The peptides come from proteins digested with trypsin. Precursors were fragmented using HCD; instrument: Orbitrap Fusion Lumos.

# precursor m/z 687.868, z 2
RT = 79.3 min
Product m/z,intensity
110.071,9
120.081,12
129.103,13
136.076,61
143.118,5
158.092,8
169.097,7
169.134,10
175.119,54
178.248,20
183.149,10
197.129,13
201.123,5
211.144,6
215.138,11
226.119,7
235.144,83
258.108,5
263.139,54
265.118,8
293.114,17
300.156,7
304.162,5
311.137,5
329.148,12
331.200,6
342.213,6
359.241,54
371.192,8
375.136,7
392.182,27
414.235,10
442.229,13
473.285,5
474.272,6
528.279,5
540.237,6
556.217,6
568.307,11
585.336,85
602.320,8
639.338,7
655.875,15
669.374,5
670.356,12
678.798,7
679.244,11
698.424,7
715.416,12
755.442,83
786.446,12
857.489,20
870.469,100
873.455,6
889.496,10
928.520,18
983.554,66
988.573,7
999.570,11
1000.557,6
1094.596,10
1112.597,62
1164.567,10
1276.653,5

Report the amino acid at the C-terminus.
Residue: arginine (R).

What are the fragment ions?
870.469 = y8, 585.336 = y5, 235.144 = a2, 755.442 = y7, 983.554 = y9, 1112.597 = y10, 136.076 = immonium Y, 175.119 = y1, 263.139 = b2, 392.182 = b3, 293.114 = int. YE, 568.307 = y5-NH3, 183.149 = int. LP-CO, 265.118 = int. YE-CO, 158.092 = y1-NH3, 698.424 = y6, 169.097 = int. PA, 211.144 = int. LP, 304.162 = y2

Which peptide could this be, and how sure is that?
- VYEIDGLPALER, 99%
Looks chimeric with: MDQAAAAIEAAVGR/2 at m/z 687.34, with 375.136 = b3, 473.285 = y5, 715.416 = y7, 786.446 = y8, 857.489 = y9, 928.520 = y10